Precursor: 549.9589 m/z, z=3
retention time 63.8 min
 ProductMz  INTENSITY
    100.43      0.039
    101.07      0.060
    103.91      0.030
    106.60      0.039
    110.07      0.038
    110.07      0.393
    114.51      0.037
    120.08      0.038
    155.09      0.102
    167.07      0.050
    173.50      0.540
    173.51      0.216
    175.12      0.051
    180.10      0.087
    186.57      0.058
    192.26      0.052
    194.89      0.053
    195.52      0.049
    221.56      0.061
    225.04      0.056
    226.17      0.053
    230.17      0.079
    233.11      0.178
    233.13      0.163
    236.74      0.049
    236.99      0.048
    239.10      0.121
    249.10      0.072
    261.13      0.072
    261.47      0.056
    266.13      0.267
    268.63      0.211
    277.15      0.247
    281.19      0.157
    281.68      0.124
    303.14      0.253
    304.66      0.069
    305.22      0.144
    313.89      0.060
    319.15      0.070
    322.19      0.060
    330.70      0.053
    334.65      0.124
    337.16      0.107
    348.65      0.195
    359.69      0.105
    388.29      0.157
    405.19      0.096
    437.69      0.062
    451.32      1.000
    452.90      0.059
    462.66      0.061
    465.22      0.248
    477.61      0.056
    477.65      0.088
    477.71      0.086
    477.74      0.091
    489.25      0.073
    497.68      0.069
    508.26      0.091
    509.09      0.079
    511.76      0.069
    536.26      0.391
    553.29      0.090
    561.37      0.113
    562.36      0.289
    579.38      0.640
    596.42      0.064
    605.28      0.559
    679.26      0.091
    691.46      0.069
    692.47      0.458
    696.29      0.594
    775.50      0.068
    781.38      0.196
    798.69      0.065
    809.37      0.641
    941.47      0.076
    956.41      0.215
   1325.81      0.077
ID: HQAQAC[+57.0215]LM[+15.9949]LQK[+304.2071]
Match probability: 99%
Elemental formula: C63[13C]7H119N19[15N]2O20S2 | Error: -0.5 ppm | From protein: Myb-binding protein 1A (Mybbp1a, Q7TPV4) | Position in protein: 1023-1033
Fragment matches:
Imm-Q: 101.07
Imm-H: 110.07
y_1^2: 226.17
b_4^2: 233.11
LM[+15.9949]-CO internal: 233.13
b_2-NH3: 249.10
LM[+15.9949] internal: 261.13
b_2: 266.13
b_5^2: 268.63
y_2-NH3^2: 281.68
cleaved tag: 305.22
b_3-H2O: 319.15
b_3: 337.16
b_6^2: 348.65
b_7^2: 405.19
y_1: 451.32
b_4: 465.22
a_5: 508.26
b_5: 536.26
y_2-H2O: 561.37
y_2-NH3: 562.36
y_2: 579.38
b_6-NH3: 679.26
y_3: 692.47
b_6: 696.29
y_4-CH4SO: 775.50
a_7: 781.38
b_7: 809.37
b_8: 956.41

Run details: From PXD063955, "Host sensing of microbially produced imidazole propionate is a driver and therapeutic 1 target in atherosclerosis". The sample comes from Mus musculus. Digestion protease: trypsin. The peptide ions were fragmented by HCD; the mass spectrometer was Orbitrap Fusion.